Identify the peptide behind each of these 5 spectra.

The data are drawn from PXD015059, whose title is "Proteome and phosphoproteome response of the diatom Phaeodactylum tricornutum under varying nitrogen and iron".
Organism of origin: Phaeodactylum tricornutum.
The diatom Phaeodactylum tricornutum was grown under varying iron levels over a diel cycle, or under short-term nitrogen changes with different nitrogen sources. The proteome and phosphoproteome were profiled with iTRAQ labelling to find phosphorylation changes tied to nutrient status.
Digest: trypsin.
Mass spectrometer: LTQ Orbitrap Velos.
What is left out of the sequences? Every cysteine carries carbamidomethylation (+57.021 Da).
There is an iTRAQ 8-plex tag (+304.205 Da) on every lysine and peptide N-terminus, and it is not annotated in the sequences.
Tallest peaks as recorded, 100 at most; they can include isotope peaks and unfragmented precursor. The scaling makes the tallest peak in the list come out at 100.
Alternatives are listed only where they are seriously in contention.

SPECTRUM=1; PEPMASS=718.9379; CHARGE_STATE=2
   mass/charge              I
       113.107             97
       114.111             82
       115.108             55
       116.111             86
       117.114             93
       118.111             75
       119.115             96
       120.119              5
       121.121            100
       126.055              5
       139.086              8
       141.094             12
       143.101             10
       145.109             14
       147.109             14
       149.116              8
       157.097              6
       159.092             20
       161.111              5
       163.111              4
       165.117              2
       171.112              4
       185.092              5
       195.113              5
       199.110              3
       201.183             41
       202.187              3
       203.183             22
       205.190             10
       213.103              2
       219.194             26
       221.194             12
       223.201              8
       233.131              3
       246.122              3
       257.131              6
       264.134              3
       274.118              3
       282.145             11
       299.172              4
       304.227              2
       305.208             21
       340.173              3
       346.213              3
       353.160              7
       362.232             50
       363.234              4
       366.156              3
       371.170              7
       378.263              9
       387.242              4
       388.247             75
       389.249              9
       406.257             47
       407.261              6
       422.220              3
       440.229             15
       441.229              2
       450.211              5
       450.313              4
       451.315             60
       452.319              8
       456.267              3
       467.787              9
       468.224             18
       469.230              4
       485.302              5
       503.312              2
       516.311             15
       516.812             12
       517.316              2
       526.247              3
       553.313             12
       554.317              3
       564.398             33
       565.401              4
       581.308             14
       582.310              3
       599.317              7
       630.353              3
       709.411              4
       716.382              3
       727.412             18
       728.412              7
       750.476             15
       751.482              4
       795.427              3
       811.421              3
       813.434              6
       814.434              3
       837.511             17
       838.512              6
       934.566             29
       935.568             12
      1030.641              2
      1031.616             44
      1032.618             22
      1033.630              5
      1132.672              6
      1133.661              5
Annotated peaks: reporter 113.107, reporter 114.111, reporter 115.108, reporter 116.111, reporter 117.114, reporter 118.111, reporter 119.115, reporter 120.119, reporter 121.121, immonium W 159.092, internal PPS-H2O 264.134, internal PPS 282.145, internal PSW-H2O 353.160, internal PSW 371.170, a1 378.263, b1 406.257, b1 M+1 407.261, y1 451.315, y1 M+1 452.319, y5^2 467.787, internal PPSW 468.224, internal PPSW M+1 469.230, b2-H2O 485.302, b2 503.312, y6^2 516.311, y6^2 M+1 516.812, y6^2 M+2 517.316, y2 564.398, y2 M+1 565.401, internal PPSWL 581.308, internal PPSWL M+1 582.310, y3 750.476, y3 M+1 751.482, y4 837.511, y4 M+1 838.512, y5 934.566, y5 M+1 935.568, y6 1031.616, y6 M+1 1032.618, y6 M+2 1033.630
Potential peptides:
* TPPSWLK (0.99)
Formula: C54[13C]14H109N15[15N]2O16 | Calculated monoisotopic mass: 1435.8649 Da | Source protein: Small ribosomal subunit protein uS15 N-terminal domain-containing protein (PTTT1_LOCUS1307, A0A8J9SX59) | Location: 21-27 | Taxon: Phaeodactylum tricornutum | Stretches of unproven order: none

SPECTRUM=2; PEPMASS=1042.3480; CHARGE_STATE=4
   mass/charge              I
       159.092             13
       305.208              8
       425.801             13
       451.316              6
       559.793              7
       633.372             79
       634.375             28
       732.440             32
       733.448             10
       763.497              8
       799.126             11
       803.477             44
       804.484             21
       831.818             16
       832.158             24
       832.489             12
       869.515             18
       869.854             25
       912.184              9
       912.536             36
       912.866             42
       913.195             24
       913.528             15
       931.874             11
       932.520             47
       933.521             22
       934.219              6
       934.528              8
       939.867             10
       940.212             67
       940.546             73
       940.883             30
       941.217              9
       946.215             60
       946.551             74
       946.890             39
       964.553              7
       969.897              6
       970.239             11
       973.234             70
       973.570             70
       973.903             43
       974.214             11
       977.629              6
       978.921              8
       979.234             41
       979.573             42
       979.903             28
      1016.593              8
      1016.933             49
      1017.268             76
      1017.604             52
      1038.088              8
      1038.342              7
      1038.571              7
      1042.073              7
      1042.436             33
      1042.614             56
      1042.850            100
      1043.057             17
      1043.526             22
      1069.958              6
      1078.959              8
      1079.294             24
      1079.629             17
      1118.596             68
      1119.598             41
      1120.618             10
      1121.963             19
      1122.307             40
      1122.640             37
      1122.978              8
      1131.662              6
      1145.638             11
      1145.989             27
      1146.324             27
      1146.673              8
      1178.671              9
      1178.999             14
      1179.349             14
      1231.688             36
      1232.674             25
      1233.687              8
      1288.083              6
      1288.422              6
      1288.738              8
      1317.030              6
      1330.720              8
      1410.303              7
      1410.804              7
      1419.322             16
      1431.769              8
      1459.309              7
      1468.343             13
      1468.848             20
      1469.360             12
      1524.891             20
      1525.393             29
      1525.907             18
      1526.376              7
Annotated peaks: immonium W 159.092, b2^2 425.801, y9^2 559.793, y5 633.372, y5 M+1 634.375, y6 732.440, y6 M+1 733.448, y7 803.477, y7 M+1 804.484, b15^3 831.818, b15^3 M+1 832.158, b15^3 M+2 832.489, b16^3 869.515, b16^3 M+1 869.854, b17^3 912.536, b17^3 M+1 912.866, b17^3 M+2 913.195, b17^3 M+3 913.528, y8 932.520, y8 M+1 933.521, y8 M+2 934.528, b18^3 946.215, b18^3 M+1 946.551, b18^3 M+2 946.890, b19^3 979.234, b19^3 M+1 979.573, b19^3 M+2 979.903, b20^3 1016.933, b20^3 M+1 1017.268, b20^3 M+2 1017.604, precursor-NH3^4 1038.088, precursor-NH3^4 M+1 1038.342, b21^3 1078.959, b21^3 M+1 1079.294, b21^3 M+2 1079.629, y9 1118.596, y9 M+1 1119.598, b22^3 1121.963, b22^3 M+1 1122.307, b22^3 M+2 1122.640, b22^3 M+3 1122.978, b23^3 1145.638, b24^3 1178.671, b24^3 M+1 1178.999, y10 1231.688, y11 1330.720, b18-NH3^2 1410.303, b18-NH3^2 M+1 1410.804, y12 1431.769, b19^2 1468.343, b19^2 M+1 1468.848, b19^2 M+2 1469.360, b20^2 1524.891, b20^2 M+1 1525.393, b20^2 M+2 1525.907
Potential peptides:
* IKPSPETEAEKGTLVLETVLWEAVPTFLR (0.99)
Formula: C171[13C]21H313N44[15N]3O54 | Calculated monoisotopic mass: 4165.3807 Da | Source protein: phosphoenolpyruvate carboxylase (ptpepc2, F1SXA2) | Location: 300-328 | Taxon: Phaeodactylum tricornutum | Stretches of unproven order: I1-K2, P3-V15, P25-R29

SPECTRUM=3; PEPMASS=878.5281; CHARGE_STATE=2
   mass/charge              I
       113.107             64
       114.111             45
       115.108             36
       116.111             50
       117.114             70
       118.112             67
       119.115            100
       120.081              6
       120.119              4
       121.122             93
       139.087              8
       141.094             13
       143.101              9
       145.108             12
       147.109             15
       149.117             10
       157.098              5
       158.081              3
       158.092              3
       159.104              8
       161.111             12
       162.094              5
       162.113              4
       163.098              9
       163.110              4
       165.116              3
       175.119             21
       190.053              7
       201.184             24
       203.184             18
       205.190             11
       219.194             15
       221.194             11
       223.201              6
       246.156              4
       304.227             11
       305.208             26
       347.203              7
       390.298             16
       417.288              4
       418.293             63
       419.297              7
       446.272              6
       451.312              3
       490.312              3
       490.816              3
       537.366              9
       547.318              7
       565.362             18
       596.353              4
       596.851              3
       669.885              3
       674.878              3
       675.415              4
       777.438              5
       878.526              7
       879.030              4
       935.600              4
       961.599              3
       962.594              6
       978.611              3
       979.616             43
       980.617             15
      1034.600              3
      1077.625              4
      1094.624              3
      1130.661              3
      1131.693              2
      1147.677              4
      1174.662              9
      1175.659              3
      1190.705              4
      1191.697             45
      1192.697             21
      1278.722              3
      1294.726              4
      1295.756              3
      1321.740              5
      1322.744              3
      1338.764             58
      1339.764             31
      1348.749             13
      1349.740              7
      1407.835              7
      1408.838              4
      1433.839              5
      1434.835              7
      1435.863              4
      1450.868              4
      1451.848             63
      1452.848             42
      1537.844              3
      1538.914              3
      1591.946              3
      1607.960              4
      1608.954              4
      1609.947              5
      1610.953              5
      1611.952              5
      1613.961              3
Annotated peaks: reporter 113.107, reporter 114.111, reporter 115.108, reporter 116.111, reporter 117.114, reporter 118.112, reporter 119.115, reporter 120.119, reporter 121.122, y1-NH3 158.092, y1 175.119, y2 246.156, y3 347.203, a1 390.298, b1 418.293, b1 M+1 419.297, y4 446.272, y6^2 490.312, y6^2 M+1 490.816, a2 537.366, y5 547.318, b2 565.362, y8^2 596.353, y8^2 M+1 596.851, y9^2 669.885, b4 777.438, precursor^2 878.526, precursor^2 M+1 879.030, y6-H2O 961.599, y6-NH3 962.594, y6 979.616, y6 M+1 980.617, y7-NH3 1077.625, y8-NH3 1174.662, y8-NH3 M+1 1175.659, y8 1191.697, y8 M+1 1192.697, y9-NH3 1321.740, y9-NH3 M+1 1322.744, y9 1338.764, y9 M+1 1339.764
Potential peptides:
* IFPDKTVTAR (0.99)
Formula: C66[13C]14H134N20[15N]2O21 | Calculated monoisotopic mass: 1755.0504 Da | Source protein: Large ribosomal subunit protein uL16c (rpl16, A0T0I6) | Location: 68-77 | Taxon: Phaeodactylum tricornutum | Stretches of unproven order: P3-D4

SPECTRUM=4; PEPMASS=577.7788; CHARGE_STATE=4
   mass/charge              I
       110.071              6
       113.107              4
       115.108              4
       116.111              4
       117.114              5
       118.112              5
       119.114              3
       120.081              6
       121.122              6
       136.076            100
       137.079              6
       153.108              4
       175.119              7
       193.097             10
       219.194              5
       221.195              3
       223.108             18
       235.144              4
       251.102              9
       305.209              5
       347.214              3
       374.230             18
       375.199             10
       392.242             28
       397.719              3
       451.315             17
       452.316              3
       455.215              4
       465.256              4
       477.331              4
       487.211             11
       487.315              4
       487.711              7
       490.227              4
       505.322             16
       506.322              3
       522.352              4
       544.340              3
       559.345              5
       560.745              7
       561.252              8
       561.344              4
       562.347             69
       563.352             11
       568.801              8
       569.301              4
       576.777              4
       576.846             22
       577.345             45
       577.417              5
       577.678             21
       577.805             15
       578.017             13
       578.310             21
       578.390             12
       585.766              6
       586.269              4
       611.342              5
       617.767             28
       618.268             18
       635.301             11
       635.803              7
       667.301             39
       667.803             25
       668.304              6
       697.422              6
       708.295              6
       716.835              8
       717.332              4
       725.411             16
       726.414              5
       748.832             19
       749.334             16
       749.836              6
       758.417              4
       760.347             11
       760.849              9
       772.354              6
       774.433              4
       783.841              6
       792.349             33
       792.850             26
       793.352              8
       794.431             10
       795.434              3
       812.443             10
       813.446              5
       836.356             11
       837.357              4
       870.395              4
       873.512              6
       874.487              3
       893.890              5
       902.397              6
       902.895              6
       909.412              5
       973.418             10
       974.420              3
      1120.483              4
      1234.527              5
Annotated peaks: immonium H 110.071, reporter 113.107, reporter 115.108, reporter 116.111, reporter 117.114, reporter 118.112, reporter 119.114, reporter 121.122, immonium Y 136.076, immonium Y M+1 137.079, y1 175.119, internal YS-CO 223.108, internal YS 251.102, y3 375.199, b1 392.242, y8-CH4SO^2 455.215, a2 477.331, y8^2 487.211, b2-H2O 487.315, y8^2 M+1 487.711, y4 490.227, b2 505.322, b2 M+1 506.322, b3-H2O 544.340, y9^2 560.745, y9^2 M+1 561.252, b3 562.347, b3 M+1 563.352, y10-CH4SO^2 585.766, y10-CH4SO^2 M+1 586.269, y10^2 617.767, y10^2 M+1 618.268, y11-CH4SO^2 635.301, y11-CH4SO^2 M+1 635.803, y11^2 667.301, y11^2 M+1 667.803, y11^2 M+2 668.304, a4 697.422, y6 708.295, y12-CH4SO^2 716.835, y12-CH4SO^2 M+1 717.332, b4 725.411, b4 M+1 726.414, y12^2 748.832, y12^2 M+1 749.334, y12^2 M+2 749.836, y13-CH4SO^2 760.347, y13-CH4SO^2 M+1 760.849, y7-CH4SO 772.354, y13-NH3^2 783.841, y13^2 792.349, y13^2 M+1 792.850, y13^2 M+2 793.352, b5-H2O 794.431, b5-H2O M+1 795.434, b5 812.443, b5 M+1 813.446, y7 836.356, y7 M+1 837.357, y15-CH4SO^2 870.395, y15^2 902.397, y15^2 M+1 902.895, y8-CH4SO 909.412, y8 973.418, y8 M+1 974.420, y9 1120.483, y10 1234.527
Potential peptides:
* SLGYSYVNFHQM(ox)ADAER (0.99)
Formula: C94[13C]7H150N27[15N]O32S | Calculated monoisotopic mass: 2307.0897 Da | Source protein: RRM domain-containing protein (PTTT1_LOCUS36835, A0A8J9T1G1) | Location: 79-95 | Taxon: Phaeodactylum tricornutum | Stretches of unproven order: M12-A13, A15-E16

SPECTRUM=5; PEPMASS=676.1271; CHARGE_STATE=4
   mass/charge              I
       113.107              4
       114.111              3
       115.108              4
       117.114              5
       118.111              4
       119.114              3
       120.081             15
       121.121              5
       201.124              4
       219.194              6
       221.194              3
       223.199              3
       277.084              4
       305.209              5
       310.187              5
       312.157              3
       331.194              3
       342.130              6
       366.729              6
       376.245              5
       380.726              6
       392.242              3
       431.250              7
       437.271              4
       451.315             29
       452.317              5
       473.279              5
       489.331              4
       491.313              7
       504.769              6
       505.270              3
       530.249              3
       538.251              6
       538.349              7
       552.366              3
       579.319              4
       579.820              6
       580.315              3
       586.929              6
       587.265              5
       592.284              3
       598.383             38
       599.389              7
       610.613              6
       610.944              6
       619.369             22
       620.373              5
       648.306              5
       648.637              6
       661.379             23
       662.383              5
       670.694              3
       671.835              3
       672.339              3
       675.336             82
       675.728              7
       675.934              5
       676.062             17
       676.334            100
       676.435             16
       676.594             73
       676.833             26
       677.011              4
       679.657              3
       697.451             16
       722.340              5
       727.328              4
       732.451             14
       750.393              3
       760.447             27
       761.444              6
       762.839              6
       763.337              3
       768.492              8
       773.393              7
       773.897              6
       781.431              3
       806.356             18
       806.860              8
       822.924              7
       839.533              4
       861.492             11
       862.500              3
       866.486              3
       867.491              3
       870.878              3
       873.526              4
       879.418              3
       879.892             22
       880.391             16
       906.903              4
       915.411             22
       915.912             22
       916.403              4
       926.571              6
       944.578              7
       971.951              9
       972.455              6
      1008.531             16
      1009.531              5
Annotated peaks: reporter 113.107, reporter 114.111, reporter 115.108, reporter 117.114, reporter 118.111, reporter 119.114, reporter 121.121, tag ion 305.209, internal PED 342.130, b1 392.242, y1 451.315, y1 M+1 452.317, b2 491.313, y2 598.383, y2 M+1 599.389, b3 619.369, b3 M+1 620.373, y3 697.451, b4 732.451, y4 768.492, y5 839.533, b5 861.492, b5 M+1 862.500, y6 926.571, b6 1008.531, b6 M+1 1009.531
Potential peptides:
* SVQIEM(ox)PEDLTVISAAVFK (0.99)
Formula: C107[13C]14H201N27[15N]2O37S | Calculated monoisotopic mass: 2700.4869 Da | Source protein: Acetyl-coa carboxylase (ACC1, B7G7S4) | Location: 597-615 | Taxon: Phaeodactylum tricornutum | Stretches of unproven order: P7-I13